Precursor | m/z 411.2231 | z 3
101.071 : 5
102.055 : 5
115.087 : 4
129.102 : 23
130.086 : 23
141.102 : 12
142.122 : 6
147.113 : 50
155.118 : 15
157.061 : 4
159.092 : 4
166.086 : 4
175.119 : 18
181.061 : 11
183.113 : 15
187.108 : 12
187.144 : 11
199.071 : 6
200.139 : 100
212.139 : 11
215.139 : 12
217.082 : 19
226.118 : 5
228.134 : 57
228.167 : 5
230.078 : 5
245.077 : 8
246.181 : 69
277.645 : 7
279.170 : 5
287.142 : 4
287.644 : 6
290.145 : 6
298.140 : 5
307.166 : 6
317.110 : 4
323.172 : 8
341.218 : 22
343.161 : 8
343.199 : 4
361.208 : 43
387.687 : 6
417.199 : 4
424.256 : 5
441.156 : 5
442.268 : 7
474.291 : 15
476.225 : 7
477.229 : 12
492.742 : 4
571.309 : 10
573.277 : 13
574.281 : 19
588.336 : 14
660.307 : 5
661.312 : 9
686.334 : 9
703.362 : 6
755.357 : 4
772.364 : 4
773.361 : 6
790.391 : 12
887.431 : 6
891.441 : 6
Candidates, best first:
  NILTSN[+0.9840]NIDVK	highly likely, 95%
Formula: C52H90N14O20; Calculated monoisotopic mass: 1230.6456 Da; Error: +1.5 ppm; Bonds covered: 9 of 10; Protein match: Apolipoprotein D (APOD, P05090); Position in protein: 165-175; Stretches of unproven order: N1-I2
Interpreted peaks: 129.10 [y1-H2O+], 130.09 [y1-NH3+], 147.11 [y1+], 187.14 [LT-CO internal], 200.14 [a2+], 215.14 [LT internal], 228.13 [b2+], 230.08 [N[+0.9840]N internal], 246.18 [y2+], 317.11 [SN[+0.9840]N internal], 341.22 [b3+], 343.16 [N[+0.9840]NI internal], 343.20 [y3-H2O+], 361.21 [y3+], 417.20 [LTSN[+0.9840] internal], 424.26 [b4-H2O+], 442.27 [b4+], 474.29 [y4+], 571.31 [y5-NH3+], 588.34 [y5+], 686.33 [y6-NH3+], 703.36 [y6+], 773.36 [y7-NH3+], 790.39 [y7+], 891.44 [y8+]

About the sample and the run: This one is from Homo sapiens. Sample conditions: material: high density lipoprotein (HDL) particles; clinical group: chronic heart failure, NYHA class IIIb; fraction: SCX salt step 2 mM; method: 2D SCX/RP LC-MS/MS, Q Exactive. For digestion, trypsin was used. Fragment ions were generated by HCD.